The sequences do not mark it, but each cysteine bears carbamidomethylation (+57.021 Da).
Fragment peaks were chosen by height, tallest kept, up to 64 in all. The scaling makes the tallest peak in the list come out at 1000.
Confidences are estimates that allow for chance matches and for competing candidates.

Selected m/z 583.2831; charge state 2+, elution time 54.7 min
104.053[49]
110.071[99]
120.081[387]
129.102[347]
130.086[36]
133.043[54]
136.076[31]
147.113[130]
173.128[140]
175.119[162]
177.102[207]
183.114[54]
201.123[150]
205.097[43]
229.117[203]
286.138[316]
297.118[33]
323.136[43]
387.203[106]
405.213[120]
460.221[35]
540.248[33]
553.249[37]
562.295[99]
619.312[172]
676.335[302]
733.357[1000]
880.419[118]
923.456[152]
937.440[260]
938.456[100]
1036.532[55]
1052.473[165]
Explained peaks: 120.08 is immonium F | 175.12 is y(1) | 177.10 is int GF-CO | 201.12 is a(2) | 205.10 is int GF | 229.12 is b(2) | 286.14 is b(3) | 460.22 is y(11)-H2O++ | 562.30 is y(6) | 619.31 is y(7) | 676.34 is y(8) | 733.36 is y(9) | 880.42 is y(10) | 937.44 is y(11) | 1052.47 is y(12)
Match: LDGFGGGGGSSVR (0.99)
Molecular formula: C48H76N16O18; Calculated monoisotopic mass: 1164.5523 Da; Bonds covered: 8 of 12; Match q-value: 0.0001; Observed mass: 1164.552 Da; Order taken from the database: G8-V12

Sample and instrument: The sample was digested using trypsin. Source instrument: Q Exactive.